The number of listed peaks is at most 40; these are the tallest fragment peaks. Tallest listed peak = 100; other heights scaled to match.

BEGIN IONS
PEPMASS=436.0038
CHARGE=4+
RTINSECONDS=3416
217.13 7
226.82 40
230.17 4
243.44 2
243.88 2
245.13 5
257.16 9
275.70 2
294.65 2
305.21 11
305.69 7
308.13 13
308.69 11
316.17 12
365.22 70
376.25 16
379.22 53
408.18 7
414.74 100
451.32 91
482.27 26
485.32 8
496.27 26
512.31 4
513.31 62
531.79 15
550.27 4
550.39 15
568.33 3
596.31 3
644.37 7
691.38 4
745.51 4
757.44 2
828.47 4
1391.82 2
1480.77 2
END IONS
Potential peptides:
  [TMTpro]-AHPFAYAEVK[TMTpro] (very strong)
Theoretical neutral mass: 1739.9856 Da | Error: +0.3 ppm | Matched intensity: 69% | Bond coverage: 9 of 9 | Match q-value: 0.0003 | Protein: Acyl-coenzyme A dehydrogenase (Bd2174, Q6ML47) | Residues: 525-534 | Protein's organism: Bdellovibrio bacteriovorus | Observed mass: 1739.986 Da | Stretches of unproven order: none
What each peak is:
mz,ion
451.32,y1
550.39,y2
275.70,y2^2
376.25,b1
513.31,b2
257.16,b2^2
305.69,b3^2
379.22,b4^2
828.47,b5
414.74,b5^2
496.27,b6^2
531.79,b7^2
596.31,b8^2
485.32,a2
217.13,internal PF-28
245.13,internal PF
316.17,internal PFA
550.27,internal PFAYA
305.21,cleaved tag

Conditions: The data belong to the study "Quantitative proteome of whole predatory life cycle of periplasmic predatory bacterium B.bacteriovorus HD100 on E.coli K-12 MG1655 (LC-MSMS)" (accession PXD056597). Taxonomy: Bdellovibrio bacteriovorus HD100. Sample conditions: strain: HD100 and K-12 MG1655; material: cell pellet; genotype: wild type; medium: Ca/HEPES buffer. For digestion, trypsin was used. Acquired on Orbitrap Fusion Lumos.